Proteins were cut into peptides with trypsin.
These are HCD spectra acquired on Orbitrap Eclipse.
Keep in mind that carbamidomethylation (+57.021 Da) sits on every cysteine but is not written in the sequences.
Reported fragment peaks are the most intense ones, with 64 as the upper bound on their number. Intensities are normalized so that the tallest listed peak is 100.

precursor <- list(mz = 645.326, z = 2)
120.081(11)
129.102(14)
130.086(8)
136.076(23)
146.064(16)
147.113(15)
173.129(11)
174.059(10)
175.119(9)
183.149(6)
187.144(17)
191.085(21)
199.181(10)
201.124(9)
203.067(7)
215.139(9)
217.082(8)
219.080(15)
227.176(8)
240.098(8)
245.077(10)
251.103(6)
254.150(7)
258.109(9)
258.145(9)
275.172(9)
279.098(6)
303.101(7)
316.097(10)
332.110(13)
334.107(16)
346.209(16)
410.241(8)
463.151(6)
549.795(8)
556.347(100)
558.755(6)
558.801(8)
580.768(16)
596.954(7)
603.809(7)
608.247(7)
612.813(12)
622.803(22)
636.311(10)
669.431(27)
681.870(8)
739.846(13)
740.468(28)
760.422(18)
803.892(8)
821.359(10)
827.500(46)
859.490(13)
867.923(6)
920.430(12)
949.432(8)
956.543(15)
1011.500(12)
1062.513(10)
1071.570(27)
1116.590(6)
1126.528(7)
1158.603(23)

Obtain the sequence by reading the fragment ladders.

The precursor's neutral mass is 1288.637 Da, given m/z 645.326 and charge 2+.

y ions in order from the C-terminus, measured from water plus a proton (19.018):
y1 147.113: +128.095 = K
y2 275.172: +128.059 = Q
y3 346.209: +71.037 = A
y5 556.347: +210.138 = possibly L/I + P (order not shown)
y6 669.431: +113.084 = L/I
y7 740.468: +71.037 = A
y8 827.500: +87.032 = S
y9 956.543: +129.043 = E
y10 1071.570: +115.027 = D
y11 1158.603: +87.033 = S
MH+ - last y ion: 131.04 = M

The b ladder begins at 1.007 (a proton) and is read from the N-terminus:
b2 219.080: +218.073 = possibly A + M(+15.99), or M + S (order not shown)
b3 334.107: +115.027 = D
b4 463.151: +129.044 = E

So far the sequence reads MSDESAL[gap 210.138]AQK, with masses in place of the unread parts. Mass does not tell L from I, so L stands for either.

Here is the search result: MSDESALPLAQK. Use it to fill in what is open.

The gap of 210.138 is PL, calculated 210.137.
Whole peptide: calculated 1288.633 Da, measured 1288.637.

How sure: very strong, 99%
Annotation: y1-H2O = 129.10, y1-NH3 = 130.09, y1 = 147.11, a2 = 191.09, SD internal = 203.07, ES internal = 217.08, b2 = 219.08, DE internal = 245.08, y2-NH3 = 258.15, y2 = 275.17, b3-H2O = 316.10, SDE internal = 332.11, b3 = 334.11, y3 = 346.21, PLAQ internal = 410.24, b4 = 463.15, y5 = 556.35, y6 = 669.43, y7 = 740.47, y8 = 827.50, y9 = 956.54, y10 = 1071.57, y11 = 1158.60